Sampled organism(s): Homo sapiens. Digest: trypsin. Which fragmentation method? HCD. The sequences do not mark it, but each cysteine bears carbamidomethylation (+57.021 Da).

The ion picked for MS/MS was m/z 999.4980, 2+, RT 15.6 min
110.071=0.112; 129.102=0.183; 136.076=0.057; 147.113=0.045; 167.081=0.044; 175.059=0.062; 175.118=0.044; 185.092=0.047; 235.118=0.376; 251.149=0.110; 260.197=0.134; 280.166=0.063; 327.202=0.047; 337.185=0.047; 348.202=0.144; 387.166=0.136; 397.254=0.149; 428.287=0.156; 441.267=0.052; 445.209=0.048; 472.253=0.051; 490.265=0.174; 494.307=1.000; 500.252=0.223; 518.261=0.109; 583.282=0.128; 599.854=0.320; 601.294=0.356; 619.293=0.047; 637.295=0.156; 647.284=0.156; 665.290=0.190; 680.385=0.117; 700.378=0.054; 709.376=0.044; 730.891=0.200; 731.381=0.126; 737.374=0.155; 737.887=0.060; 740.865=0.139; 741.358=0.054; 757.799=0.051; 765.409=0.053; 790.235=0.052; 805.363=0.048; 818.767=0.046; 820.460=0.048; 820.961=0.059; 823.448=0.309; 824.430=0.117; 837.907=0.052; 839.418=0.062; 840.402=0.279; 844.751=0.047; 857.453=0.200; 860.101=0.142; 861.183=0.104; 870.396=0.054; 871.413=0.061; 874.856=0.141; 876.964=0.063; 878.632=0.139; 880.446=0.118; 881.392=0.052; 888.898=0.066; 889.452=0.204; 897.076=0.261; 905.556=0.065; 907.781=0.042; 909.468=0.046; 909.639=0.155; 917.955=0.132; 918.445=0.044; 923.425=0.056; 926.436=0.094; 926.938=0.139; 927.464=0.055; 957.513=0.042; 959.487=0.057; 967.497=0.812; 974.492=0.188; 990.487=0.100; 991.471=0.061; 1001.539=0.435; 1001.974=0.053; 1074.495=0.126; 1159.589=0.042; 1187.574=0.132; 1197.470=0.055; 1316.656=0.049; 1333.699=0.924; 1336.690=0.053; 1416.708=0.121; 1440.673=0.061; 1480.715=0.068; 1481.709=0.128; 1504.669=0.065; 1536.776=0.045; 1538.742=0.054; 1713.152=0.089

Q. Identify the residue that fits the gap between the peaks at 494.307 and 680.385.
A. The spacing comes out at 186.078. That corresponds to tryptophan (W), residue mass 186.079.

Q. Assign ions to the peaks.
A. 147.11 y1 +K, 260.20 y2 +I, 397.25 y3 +H, 494.31 y4 +P, 680.39 y5 +W, 1333.70 y12, 1480.72 y13 +M(ox), 740.87 y13²⁺, 889.45 y16²⁺ +PSL, 917.96 y17²⁺ +G, 518.26 b5, 665.29 b6 +M(ox), 1504.67 b14, 926.44 b17²⁺ +PHI, 129.10 y1-H2O, 1316.66 y12-NH3, 857.45 y16-CH4SO²⁺, 880.45 y16-H2O²⁺, 909.47 y17-NH3²⁺, 387.17 b4-H2O, 500.25 b5-H2O, 601.29 b6-CH4SO, 647.28 b6-H2O, 490.27 a5, 637.30 a6, 967.50 precursor-CH4SO²⁺, 990.49 precursor-H2O²⁺, 348.20 internal PHI, 445.21 internal PSLM(ox), 583.28 internal PGGNKE, 110.07 imm. H, 136.08 imm. Y, 926.94 b17²⁺ 13C

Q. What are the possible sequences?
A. YGPSLM(ox)PGGNKEAWPHIK
Reliability: 99%

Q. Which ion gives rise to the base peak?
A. The signal at m/z 494.307 corresponds to y4, namely the last 4 residues (PHIK), charge 1+.